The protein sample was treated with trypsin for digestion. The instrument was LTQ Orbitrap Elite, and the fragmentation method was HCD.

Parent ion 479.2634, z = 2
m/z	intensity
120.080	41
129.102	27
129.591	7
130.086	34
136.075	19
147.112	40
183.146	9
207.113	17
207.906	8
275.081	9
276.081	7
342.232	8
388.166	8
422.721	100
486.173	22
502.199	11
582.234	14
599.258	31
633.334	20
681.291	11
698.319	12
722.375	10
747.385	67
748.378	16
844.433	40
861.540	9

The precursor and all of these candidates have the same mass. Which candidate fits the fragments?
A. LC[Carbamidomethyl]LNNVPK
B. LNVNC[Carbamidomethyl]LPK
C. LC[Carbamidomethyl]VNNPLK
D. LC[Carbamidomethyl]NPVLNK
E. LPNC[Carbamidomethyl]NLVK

Option E: LPNC[Carbamidomethyl]NLVK. The counts of b and y ions that match are 3 for A, 3 for B, 4 for C, 4 for D and 6 for E.

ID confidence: confident, 99%
Ions assigned: y1-18 at 129.102; y1-17 at 130.086; y1 at 147.112; a2 at 183.146; int. NC[Carbamidomethyl] at 275.081; int. C[Carbamidomethyl]NL at 388.166; y7^2 at 422.721; int. PNC[Carbamidomethyl]N at 486.173; b5-17 at 582.234; b5 at 599.258; y5 at 633.334; y6 at 747.385; y7 at 844.433